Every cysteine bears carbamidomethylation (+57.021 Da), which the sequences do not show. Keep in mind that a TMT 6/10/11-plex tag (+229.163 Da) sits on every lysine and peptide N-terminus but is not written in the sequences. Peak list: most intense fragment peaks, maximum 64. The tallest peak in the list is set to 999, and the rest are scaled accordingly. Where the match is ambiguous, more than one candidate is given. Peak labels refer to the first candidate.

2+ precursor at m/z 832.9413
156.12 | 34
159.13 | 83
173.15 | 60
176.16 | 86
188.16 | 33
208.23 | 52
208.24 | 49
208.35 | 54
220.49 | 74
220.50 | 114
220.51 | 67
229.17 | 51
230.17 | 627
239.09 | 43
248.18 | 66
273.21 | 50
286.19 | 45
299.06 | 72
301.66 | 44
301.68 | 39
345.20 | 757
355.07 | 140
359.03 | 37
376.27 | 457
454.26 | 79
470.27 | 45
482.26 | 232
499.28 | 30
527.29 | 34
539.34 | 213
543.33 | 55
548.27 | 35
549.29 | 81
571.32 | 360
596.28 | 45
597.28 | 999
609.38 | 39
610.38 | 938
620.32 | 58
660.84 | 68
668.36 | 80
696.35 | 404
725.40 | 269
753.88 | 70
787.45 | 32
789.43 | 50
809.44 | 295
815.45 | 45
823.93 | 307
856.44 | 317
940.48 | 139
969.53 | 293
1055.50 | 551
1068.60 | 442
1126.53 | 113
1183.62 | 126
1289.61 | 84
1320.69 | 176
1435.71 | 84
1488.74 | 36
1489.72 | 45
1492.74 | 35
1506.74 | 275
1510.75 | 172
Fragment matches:
376.27 → y1 +K
539.34 → y2 +Y
610.38 → y3 +A
725.40 → y4 +D
856.44 → y5 +M
969.53 → y6 +L
1068.60 → y7 +V
1183.62 → y8 +D
1320.69 → y9 +H
660.84 → y9²⁺
345.20 → b1 +D
482.26 → b2 +H
597.28 → b3 +D
696.35 → b4 +V
809.44 → b5 +L
940.48 → b6 +M
1055.50 → b7 +D
1126.53 → b8 +A
1289.61 → b9 +Y
454.26 → a2
668.36 → a4
823.93 → prec-H2O²⁺
230.17 → tag ion
Peptide: DHDVLMDAYK
Assignment confidence: 0.99
Runners-up: none found
Calculated monoisotopic mass: 1663.8645 Da; Mass error: +2.1 ppm; Explained intensity: 73%; Backbone bonds with an ion: 9 of 9; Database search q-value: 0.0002; Precursor neutral mass: 1663.868 Da

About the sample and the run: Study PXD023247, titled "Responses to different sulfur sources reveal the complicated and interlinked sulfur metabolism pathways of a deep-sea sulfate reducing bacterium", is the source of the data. Organism of origin: Oceanidesulfovibrio marinus. Sample conditions: run type: fraction series; strain: CS1; material: cells. The protein sample was treated with trypsin for digestion. Setup: Q Exactive Plus, HCD.